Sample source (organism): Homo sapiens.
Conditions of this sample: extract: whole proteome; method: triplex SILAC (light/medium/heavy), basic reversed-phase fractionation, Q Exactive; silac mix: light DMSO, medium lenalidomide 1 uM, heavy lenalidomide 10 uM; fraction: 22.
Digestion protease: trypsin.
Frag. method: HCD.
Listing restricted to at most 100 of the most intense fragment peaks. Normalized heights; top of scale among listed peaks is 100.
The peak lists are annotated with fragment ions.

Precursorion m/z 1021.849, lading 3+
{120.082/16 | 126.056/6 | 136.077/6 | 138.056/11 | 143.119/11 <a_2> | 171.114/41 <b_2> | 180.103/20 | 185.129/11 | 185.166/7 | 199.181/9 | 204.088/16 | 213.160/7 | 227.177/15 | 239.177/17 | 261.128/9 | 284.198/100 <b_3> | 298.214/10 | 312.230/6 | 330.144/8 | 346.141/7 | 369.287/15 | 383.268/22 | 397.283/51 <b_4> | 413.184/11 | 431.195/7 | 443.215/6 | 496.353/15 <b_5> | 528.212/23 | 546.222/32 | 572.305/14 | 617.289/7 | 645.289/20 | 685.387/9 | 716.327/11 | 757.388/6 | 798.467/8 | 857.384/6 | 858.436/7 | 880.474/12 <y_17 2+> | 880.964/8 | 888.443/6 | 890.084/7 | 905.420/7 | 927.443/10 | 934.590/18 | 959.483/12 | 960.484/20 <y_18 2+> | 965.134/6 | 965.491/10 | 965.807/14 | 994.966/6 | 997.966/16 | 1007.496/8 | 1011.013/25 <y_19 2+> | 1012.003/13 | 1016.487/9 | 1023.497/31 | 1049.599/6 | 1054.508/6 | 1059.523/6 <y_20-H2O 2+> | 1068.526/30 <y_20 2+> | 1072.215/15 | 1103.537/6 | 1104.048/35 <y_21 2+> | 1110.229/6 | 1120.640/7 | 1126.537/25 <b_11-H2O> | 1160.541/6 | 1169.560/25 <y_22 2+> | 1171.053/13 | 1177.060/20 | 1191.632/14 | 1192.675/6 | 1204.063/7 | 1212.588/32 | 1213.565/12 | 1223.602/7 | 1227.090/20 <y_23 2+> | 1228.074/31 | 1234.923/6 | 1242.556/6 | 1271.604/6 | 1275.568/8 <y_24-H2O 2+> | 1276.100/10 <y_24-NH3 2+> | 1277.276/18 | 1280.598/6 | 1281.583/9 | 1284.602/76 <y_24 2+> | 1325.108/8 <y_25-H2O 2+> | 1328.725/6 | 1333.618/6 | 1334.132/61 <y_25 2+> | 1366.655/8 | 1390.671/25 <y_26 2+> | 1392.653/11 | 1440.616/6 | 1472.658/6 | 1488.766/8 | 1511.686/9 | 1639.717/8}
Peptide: VAILVDDMADTC(cam)VTIC(cam)LAADKLLSAGATR (fairly high)
Calculated mass: 3062.5450 Da; Cleavages seen: 11 of 28; Protein: Ribose-phosphate pyrophosphokinase 3 (PRPS1L1, P21108); Residues: 215-243; Measured neutral mass: 3062.525 Da; Order not fixed by the main ion series: V1-A2, V13-R29